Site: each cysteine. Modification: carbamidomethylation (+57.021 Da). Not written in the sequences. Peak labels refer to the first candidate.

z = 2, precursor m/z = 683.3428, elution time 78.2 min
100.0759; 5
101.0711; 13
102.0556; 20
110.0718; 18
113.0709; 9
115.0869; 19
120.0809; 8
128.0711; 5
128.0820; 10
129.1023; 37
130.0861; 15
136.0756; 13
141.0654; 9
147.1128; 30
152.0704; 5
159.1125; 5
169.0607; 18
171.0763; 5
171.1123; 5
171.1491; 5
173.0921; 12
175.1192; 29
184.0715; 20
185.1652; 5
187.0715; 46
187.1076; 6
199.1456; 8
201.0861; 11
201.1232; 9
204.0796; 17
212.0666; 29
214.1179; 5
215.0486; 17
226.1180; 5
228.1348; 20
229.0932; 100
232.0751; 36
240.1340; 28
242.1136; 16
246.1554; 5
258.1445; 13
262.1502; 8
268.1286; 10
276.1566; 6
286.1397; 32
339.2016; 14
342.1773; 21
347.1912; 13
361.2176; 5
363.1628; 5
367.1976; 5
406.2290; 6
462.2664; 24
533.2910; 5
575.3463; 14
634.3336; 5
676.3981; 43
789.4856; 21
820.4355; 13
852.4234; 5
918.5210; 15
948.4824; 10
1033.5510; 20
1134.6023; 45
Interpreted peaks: y1 = 175.1192, y2 = 262.1502, y3 = 361.2176, y4 = 462.2664, y5 = 575.3463, y6 = 676.3981, y7 = 789.4856, y8 = 918.5210, y9 = 1033.5510, y10 = 1134.6023, b2 = 232.0751, a2 = 204.0796, Imm-E = 102.0556
Putative peptide: ACTDELTLTVSR (0.90)
Modified residues: only the fixed ones; Backbone bonds with an ion: 10 of 11; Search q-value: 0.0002; Protein match: PDZ and LIM domain 1 (PDLIM1, H0Z9V6); Location: 72-83; Precursor neutral mass: 1364.671 Da; Order not shown by the fragments: A1-C2

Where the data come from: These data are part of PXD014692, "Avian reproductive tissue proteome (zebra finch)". The analysed material came from Taeniopygia guttata. The protein sample was treated with trypsin for digestion. Spectra from Q Exactive, fragmentation method HCD.